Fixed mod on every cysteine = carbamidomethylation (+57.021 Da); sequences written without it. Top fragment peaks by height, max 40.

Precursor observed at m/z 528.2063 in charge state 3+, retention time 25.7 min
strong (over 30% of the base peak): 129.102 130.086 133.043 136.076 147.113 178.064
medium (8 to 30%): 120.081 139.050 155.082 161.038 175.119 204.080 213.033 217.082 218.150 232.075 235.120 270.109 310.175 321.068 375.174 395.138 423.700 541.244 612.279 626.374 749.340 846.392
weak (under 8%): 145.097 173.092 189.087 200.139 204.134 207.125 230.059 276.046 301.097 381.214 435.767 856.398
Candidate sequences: unidentified
Observed mass: 1581.597 Da

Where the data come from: Digestion was done with trypsin. The instrument was Q Exactive.